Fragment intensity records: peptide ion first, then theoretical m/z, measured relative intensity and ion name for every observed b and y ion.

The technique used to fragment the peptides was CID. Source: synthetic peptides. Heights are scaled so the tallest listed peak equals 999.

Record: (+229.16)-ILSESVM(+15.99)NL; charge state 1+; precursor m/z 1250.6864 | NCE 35
393.1802   10 <y3>
456.3383   180 <b2>
543.3704   170 <b3>
672.4130   589 <b4>
759.4450   569 <b5>
795.3553   20 <y7>
858.5134   999 <b6>
908.4393   80 <y8>
1005.5488   549 <b7>
1119.5917   679 <b8>

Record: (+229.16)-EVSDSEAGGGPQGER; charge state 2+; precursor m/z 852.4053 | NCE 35
359.2128   230 <b1>
361.1830   20 <y3>
458.2812   140 <b2>
545.3132   80 <b3>
586.2944   50 <y5>
643.3158   60 <y6>
660.3402   929 <b4>
700.3373   70 <y7>
747.3722   100 <b5>
757.3588   150 <y8>
828.3959   310 <y9>
876.4148   250 <b6>
947.4519   160 <b7>
957.4385   60 <y10>
1004.4734   90 <b8>
1044.4705   999 <y11>
1061.4949   110 <b9>
1118.5164   150 <b10>
1159.4974   80 <y12>
1246.5294   230 <y13>
1343.6277   60 <b12>
1345.5979   190 <y14>
1400.6492   20 <b13>
1529.6918   100 <b14>

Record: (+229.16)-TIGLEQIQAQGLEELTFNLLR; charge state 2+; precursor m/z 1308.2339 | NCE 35
444.3019   100 <b2>
501.3234   270 <b3>
515.3300   110 <y4>
614.4075   220 <b4>
662.3984   110 <y5>
743.4501   629 <b5>
763.4461   220 <y6>
871.5087   929 <b6>
876.5302   380 <y7>
984.5927   859 <b7>
1001.5338   70 <y17(2+)>
1005.5728   420 <y8>
1058.0758   30 <y18(2+)>
1112.6512   809 <b8>
1134.6154   280 <y9>
1143.1287   70 <y20(2+)>
1183.6884   519 <b9>
1247.6995   170 <y10>
1304.7208   20 <y11>
1311.7469   90 <b10>
1368.7684   270 <b11>
1432.7794   490 <y12>
1481.8525   260 <b12>
1503.8165   799 <y13>
1610.8951   320 <b13>
1631.8751   999 <y14>
1739.9377   280 <b14>
1744.9592   609 <y15>
1853.0217   370 <b15>
1873.0178   539 <y16>
1954.0695   120 <b16>

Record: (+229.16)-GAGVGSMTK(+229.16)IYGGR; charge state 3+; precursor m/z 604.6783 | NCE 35
415.2502   105 <b3>
452.2252   105 <y4>
512.3110   105 <y7(2+)>
514.3187   999 <b4>
565.3093   105 <y5>
571.3401   158 <b5>
577.8313   53 <y8(2+)>
621.3473   105 <y9(2+)>
624.3627   421 <b9(2+)>
649.8580   105 <y10(2+)>
658.3721   105 <b6>
680.9048   105 <b10(2+)>
727.9030   263 <y12(2+)>
763.4216   421 <y13(2+)>
790.9471   53 <b12(2+)>
819.4579   368 <b13(2+)>

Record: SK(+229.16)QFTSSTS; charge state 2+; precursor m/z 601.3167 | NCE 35
207.0975   40 <y2>
294.1296   30 <y3>
381.1616   90 <y4>
411.2396   60 <b5(2+)>
445.2972   140 <b2>
454.7556   40 <b6(2+)>
482.2093   80 <y5>
498.2716   200 <b7(2+)>
548.7955   999 <b8(2+)>
557.8007   90 <y8(2+)>
573.3558   160 <b3>
629.2777   40 <y6>
720.4242   110 <b4>
757.3363   60 <y7>
821.4719   200 <b5>
908.5039   130 <b6>
995.5359   120 <b7>

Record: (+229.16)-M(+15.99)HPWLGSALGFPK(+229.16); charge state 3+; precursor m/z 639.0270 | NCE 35
237.1679   10 <y2(2+)>
376.2757   90 <y1>
377.2056   30 <b1>
399.2019   40 <b4(2+)>
455.7440   80 <b5(2+)>
473.3285   619 <y2>
474.7894   160 <y7(2+)>
484.2547   50 <b6(2+)>
503.3002   30 <y8(2+)>
514.2645   70 <b2>
527.7707   60 <b7(2+)>
559.8422   20 <y9(2+)>
563.2892   320 <b8(2+)>
611.3173   230 <b3>
619.8313   470 <b9(2+)>
620.3969   999 <y3>
648.3420   450 <b10(2+)>
652.8818   10 <y10(2+)>
677.4184   360 <y4>
701.4082   60 <y11(2+)>
721.8762   859 <b11(2+)>
769.9377   30 <y12(2+)>
770.4026   40 <b12(2+)>
790.5024   120 <y5>
797.3966   20 <b4>
861.5396   20 <y6>
910.4807   20 <b5>
948.5716   10 <y7>
1005.5930   20 <y8>
1118.6771   10 <y9>

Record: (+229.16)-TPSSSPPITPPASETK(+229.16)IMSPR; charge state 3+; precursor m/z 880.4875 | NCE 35
331.2179   162 <b1>
359.2037   108 <y3>
480.7967   27 <y6(2+)>
490.2442   108 <y4>
515.3027   27 <b3>
531.3206   162 <y7(2+)>
595.8419   27 <y8(2+)>
602.3347   135 <b4>
603.3283   81 <y5>
639.3579   81 <y9(2+)>
674.8765   108 <y10(2+)>
689.3668   378 <b5>
723.4028   135 <y11(2+)>
771.9292   999 <y12(2+)>
786.4195   81 <b6>
822.4531   486 <y13(2+)>
927.5215   135 <y15(2+)>
960.5862   54 <y6>
976.0479   513 <y16(2+)>
996.5563   135 <b8>
1019.5638   135 <y17(2+)>
1061.6339   108 <y7>
1063.0798   54 <y18(2+)>
1075.6091   108 <b17(2+)>
1097.6040   405 <b9>
1106.5958   27 <y19(2+)>
1141.1294   189 <b18(2+)>
1155.1223   837 <y20(2+)>
1184.6454   81 <b19(2+)>
1190.6765   54 <y8>
1233.1718   162 <b20(2+)>
1277.7085   54 <y9>
1348.7456   54 <y10>
1445.7983   81 <y11>
1542.8511   243 <y12>
1643.8988   54 <y13>

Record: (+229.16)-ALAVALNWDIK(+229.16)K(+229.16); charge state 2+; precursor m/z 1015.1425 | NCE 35
301.2073   100 <b1>
376.2757   170 <y1>
414.2914   280 <b2>
485.3285   519 <b3>
584.3969   509 <b4>
631.3871   50 <y6(2+)>
655.4340   559 <b5>
687.9291   70 <y7(2+)>
723.4477   90 <y8(2+)>
733.5336   300 <y2>
768.5181   340 <b6>
772.9819   60 <y9(2+)>
808.5004   50 <y10(2+)>
827.5082   170 <b11(2+)>
846.6177   999 <y3>
865.0425   160 <y11(2+)>
882.5610   290 <b7>
961.6447   290 <y4>
1068.6404   120 <b8>
1147.7240   280 <y5>
1183.6672   649 <b9>
1261.7668   509 <y6>
1296.7513   100 <b10>
1374.8510   350 <y7>
1445.8881   460 <y8>
1544.9564   200 <y9>
1615.9935   140 <y10>
1654.0093   110 <b11>
1729.0776   60 <y11>

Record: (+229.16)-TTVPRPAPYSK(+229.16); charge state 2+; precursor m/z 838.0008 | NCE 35
331.2179   190 <b1>
376.2757   230 <y1>
432.2656   539 <b2>
446.2605   10 <y6(2+)>
463.3078   230 <y2>
476.7925   80 <b7(2+)>
525.3189   30 <b8(2+)>
531.3340   659 <b3>
572.8375   190 <y8(2+)>
606.8505   30 <b9(2+)>
622.3716   310 <y9(2+)>
626.3711   60 <y3>
628.3867   30 <b4>
650.3666   110 <b10(2+)>
672.8955   90 <y10(2+)>
723.4238   829 <y4>
784.4879   519 <b5>
794.4610   240 <y5>
891.5137   999 <y6>
952.5778   210 <b7>
1047.6149   30 <y7>
1049.6305   90 <b8>
1144.6676   879 <y8>
1212.6938   100 <b9>
1243.7361   70 <y9>
1299.7258   160 <b10>
1344.7837   200 <y10>

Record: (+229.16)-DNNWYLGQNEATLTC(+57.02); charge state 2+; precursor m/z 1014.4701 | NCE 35
345.1971   100 <b1>
393.1802   83 <y3>
459.2401   33 <b2>
494.2279   83 <y4>
565.2650   67 <y5>
573.2830   83 <b3>
694.3076   67 <y6>
759.3623   433 <b4>
808.3505   233 <y7>
922.4257   782 <b5>
936.4091   117 <y8>
993.4306   899 <y9>
1035.5098   999 <b6>
1092.5311   117 <b7>
1106.5146   383 <y10>
1220.5897   483 <b8>
1269.5780   266 <y11>
1334.6327   150 <b9>
1455.6573   33 <y12>
1463.6753   216 <b10>
1534.7124   333 <b11>
1569.7002   17 <y13>
1635.7600   300 <b12>
1683.7432   50 <y14>
1748.8441   699 <b13>
1849.8918   33 <b14>

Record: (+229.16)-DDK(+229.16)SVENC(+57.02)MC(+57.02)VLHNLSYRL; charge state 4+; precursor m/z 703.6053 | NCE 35
345.1971   100 <b1>
409.2446   40 <b3(2+)>
425.5606   40 <y10(3+)>
451.7458   360 <y7(2+)>
452.7607   140 <b4(2+)>
460.2241   200 <b2>
502.2949   220 <b5(2+)>
508.2878   80 <y8(2+)>
522.5844   20 <y12(3+)>
538.2984   280 <y4>
557.8220   40 <y9(2+)>
560.5987   20 <y13(3+)>
566.8162   280 <b6(2+)>
603.6129   40 <y14(3+)>
623.8376   420 <b7(2+)>
636.6357   80 <y15(3+)>
637.8373   140 <y10(2+)>
651.3824   360 <y5>
665.6464   40 <y16(3+)>
682.9985   380 <b13(3+)>
721.0129   559 <b14(3+)>
758.7076   200 <b15(3+)>
765.4254   799 <y6>
769.3732   519 <b9(2+)>
784.7323   220 <y17(3+)>
787.7183   100 <b16(3+)>
817.4820   60 <b3>
823.0746   160 <y18(3+)>
840.3943   80 <y13(2+)>
842.0727   160 <b17(3+)>
849.3885   919 <b10(2+)>
898.9227   999 <b11(2+)>
902.4843   779 <y7>
904.5140   160 <b4>
954.4499   40 <y15(2+)>
955.4647   719 <b12(2+)>
997.9659   20 <y16(2+)>
1015.5684   280 <y8>
1114.6367   80 <y9>
1132.6250   20 <b6>
1274.6674   60 <y10>

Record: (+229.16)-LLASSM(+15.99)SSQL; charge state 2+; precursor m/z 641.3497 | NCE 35
260.1605   289 <y2>
343.2543   316 <b1>
347.1925   105 <y3>
434.2245   237 <y4>
456.3383   473 <b2>
527.3754   999 <b3>
581.2599   210 <y5>
614.4075   999 <b4>
668.2920   263 <y6>
701.4395   263 <b5>
755.3240   395 <y7>
826.3611   289 <y8>
848.4749   999 <b6>
935.5070   631 <b7>
939.4452   237 <y9>
1022.5389   973 <b8>
1150.5975   53 <b9>

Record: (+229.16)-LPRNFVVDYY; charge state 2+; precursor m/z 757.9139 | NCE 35
343.2543   60 <b1>
345.1445   20 <y2>
429.2634   20 <b5(2+)>
478.7976   30 <b6(2+)>
528.3318   60 <b7(2+)>
538.2640   20 <y8(2+)>
585.8453   999 <b8(2+)>
586.7904   130 <y9(2+)>
596.4081   20 <b3>
658.3083   10 <y5>
667.3770   170 <b9(2+)>
710.4510   20 <b4>
956.5879   30 <b6>
1055.6564   30 <b7>
1170.6832   30 <b8>
1172.5735   70 <y9>

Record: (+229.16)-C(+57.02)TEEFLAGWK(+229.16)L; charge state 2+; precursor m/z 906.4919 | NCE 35
390.2009   136 <b1>
489.3598   227 <y2>
491.2485   61 <b2>
620.2911   212 <b3>
675.4391   121 <y3>
711.8951   15 <y10(2+)>
732.4606   545 <y4>
749.3337   409 <b4>
803.4977   454 <y5>
840.9446   999 <b10(2+)>
896.4022   212 <b5>
916.5817   136 <y6>
1009.4862   379 <b6>
1063.6501   227 <y7>
1080.5233   333 <b7>
1137.5448   151 <b8>
1192.6927   151 <y8>
1321.7354   91 <y9>
1323.6241   106 <b9>
1422.7831   121 <y10>